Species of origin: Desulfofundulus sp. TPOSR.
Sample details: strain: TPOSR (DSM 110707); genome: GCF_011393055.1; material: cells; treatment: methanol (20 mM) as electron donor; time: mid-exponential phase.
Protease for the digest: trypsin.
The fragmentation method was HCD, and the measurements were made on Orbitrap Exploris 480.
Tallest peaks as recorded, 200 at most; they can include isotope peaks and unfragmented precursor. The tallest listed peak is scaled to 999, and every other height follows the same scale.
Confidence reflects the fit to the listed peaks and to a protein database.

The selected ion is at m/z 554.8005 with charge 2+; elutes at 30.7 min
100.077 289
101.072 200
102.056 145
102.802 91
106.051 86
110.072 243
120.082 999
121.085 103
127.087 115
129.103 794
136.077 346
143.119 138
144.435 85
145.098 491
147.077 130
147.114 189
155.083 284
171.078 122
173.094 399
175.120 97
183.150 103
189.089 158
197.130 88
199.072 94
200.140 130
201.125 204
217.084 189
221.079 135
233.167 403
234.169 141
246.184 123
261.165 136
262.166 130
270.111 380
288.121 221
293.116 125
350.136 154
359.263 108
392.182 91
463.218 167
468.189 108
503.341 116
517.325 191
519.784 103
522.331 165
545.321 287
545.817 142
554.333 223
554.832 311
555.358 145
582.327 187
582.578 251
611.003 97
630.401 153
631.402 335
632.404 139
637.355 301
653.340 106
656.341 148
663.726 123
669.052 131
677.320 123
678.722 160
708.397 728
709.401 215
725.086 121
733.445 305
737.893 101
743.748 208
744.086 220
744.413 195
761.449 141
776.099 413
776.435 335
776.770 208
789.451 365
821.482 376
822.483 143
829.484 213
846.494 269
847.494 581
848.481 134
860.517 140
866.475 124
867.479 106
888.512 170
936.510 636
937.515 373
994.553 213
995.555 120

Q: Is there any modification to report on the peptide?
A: No, nothing to report.

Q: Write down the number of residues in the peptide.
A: Length: 10 residues.

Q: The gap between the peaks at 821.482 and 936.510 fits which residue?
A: The separation is 115.028, consistent with aspartate (D) at residue mass 115.027.

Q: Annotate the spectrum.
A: 147.11 = y1 +K | 246.18 = y2 +V | 359.26 = y3 +L | 522.33 = y4 +Y | 637.36 = y5 +D | 708.40 = y6 +A | 821.48 = y7 +L | 936.51 = y8 +D | 173.09 = b2 +AT | 288.12 = b3 +D | 129.10 = y1-H2O | 155.08 = b2-H2O | 270.11 = b3-H2O | 145.10 = a2 | 350.14 = int. ADY | 392.18 = int. DYL | 136.08 = Y immonium | 709.40 = y6 iso1 | 822.48 = y7 iso1 | 937.52 = y8 iso1

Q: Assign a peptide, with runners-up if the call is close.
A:
* ATDLADYLVK	very high, 99%

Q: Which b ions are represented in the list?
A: b2 and b3.

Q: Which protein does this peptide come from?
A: Argininosuccinate lyase (argH, A0A1M6E606, Desulfofundulus thermosubterraneus), residues 367 to 376.

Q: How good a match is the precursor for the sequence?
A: The mass error is +4.7 ppm, as the calculated m/z is 554.7979.